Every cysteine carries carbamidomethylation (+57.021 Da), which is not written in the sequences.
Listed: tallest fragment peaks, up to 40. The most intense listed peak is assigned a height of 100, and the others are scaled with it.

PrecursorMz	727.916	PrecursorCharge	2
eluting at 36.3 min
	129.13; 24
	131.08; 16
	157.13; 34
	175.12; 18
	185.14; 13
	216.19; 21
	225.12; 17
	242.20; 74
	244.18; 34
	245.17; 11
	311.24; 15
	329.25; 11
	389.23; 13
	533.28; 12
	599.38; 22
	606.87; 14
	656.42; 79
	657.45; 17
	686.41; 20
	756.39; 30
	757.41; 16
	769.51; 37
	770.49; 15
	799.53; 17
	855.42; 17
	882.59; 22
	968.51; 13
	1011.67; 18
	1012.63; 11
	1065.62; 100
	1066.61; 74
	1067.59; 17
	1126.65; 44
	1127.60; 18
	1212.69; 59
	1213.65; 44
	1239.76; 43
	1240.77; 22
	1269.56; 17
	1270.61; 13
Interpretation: SKLDELIGPIVDR (secure, 99%)
Theoretical neutral mass: 1453.8140 Da | Explained intensity: 45% | Organism: Nitrosopumilus maritimus | Neutral mass: 1453.817 Da
Annotated peaks: 175.12 (y1), 389.23 (y3), 599.38 (y5), 656.42 (y6), 769.51 (y7), 882.59 (y8), 1011.67 (y9), 1126.65 (y10), 1239.76 (y11), 216.19 (b2), 329.25 (b3), 686.41 (b6), 799.53 (b7), 157.13 (y1-H2O), 311.24 (b3-H2O), 657.45 (y6 isotope), 770.49 (y7 isotope), 1012.63 (y9 isotope), 1127.60 (y10 isotope), 1240.77 (y11 isotope)

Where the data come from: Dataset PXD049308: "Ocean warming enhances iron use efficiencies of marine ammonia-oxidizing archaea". The sample under study is from Nitrosopumilus maritimus SCM1. Recorded for this sample: strain: SCM1; material: whole cells; medium: trace metal clean medium with 1 mM ammonia. The protease used was trypsin. Spectra from Orbitrap Fusion. MS2 resolution: low (0.5 m/z tolerance).